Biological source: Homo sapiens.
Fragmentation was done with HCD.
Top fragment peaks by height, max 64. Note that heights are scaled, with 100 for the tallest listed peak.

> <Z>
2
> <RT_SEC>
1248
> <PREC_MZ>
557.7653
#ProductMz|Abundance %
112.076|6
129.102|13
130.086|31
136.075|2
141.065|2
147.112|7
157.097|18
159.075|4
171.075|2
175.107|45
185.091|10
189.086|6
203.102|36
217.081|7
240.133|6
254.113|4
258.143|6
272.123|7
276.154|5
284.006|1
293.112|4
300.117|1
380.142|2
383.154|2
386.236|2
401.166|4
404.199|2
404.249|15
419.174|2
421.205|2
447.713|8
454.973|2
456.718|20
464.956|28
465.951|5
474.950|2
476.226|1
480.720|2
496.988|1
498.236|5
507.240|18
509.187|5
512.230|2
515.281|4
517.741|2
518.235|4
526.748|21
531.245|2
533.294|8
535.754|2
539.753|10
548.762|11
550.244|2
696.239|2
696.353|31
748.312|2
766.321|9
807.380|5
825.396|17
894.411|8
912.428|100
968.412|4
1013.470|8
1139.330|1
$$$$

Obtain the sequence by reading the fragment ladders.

The neutral mass is 1113.516 Da for the 2+ precursor at m/z 557.7653.

With water plus a proton (19.018) as the starting point, the y ladder from the C-terminus reads:
y1 147.112: +128.094 = K
y2 276.154: +129.042 = E
y3 404.249: +128.095 = K
y4 533.294: +129.045 = E
y5 696.353: +163.059 = Y
y6 825.396: +129.043 = E
y7 912.428: +87.032 = S
y8 1013.470: +101.042 = T
Whole peptide (MH+) minus the last y ion: 101.05 = T

b series, reading in from the N-terminus, initial value a proton (1.007):
b2 203.102: +202.095 = maybe A + M, or T + T; order not shown
b4 419.174: +216.072 = maybe D + T, or E + S; order not shown
b ion 968.412: +549.238 = a gap, left open
Last b -> MH+ - H2O (whole peptide): 128.10 = K

Record: peptide TTSEYEKEK, matched; mass 1113.519 Da, calculated.

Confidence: high, 99%
Fragment matches:
  147.11 y1 +K
  276.15 y2 +E
  404.25 y3 +K
  533.29 y4 +E
  696.35 y5 +Y
  825.40 y6 +E
  912.43 y7 +S
  456.72 y7++
  1013.47 y8 +T
  507.24 y8++
  203.10 b2 +TT
  419.17 b4 +SE
  968.41 b8
  129.10 y1-H2O
  130.09 y1-NH3
  258.14 y2-H2O
  386.24 y3-H2O
  515.28 y4-H2O
  807.38 y6-H2O
  404.20 y6-H2O++
  894.41 y7-H2O
  447.71 y7-H2O++
  498.24 y8-H2O++
  185.09 b2-H2O
  272.12 b3-H2O
  401.17 b4-H2O
  175.11 a2
  548.76 p-H2O++
  171.08 internal-TS-H2O
  189.09 internal-TS
  217.08 internal-SE
  293.11 internal-EY
  380.14 internal-SEY
  421.21 internal-YEK
  509.19 internal-SEYE
  550.24 internal-EYEK
  136.08 Imm-Y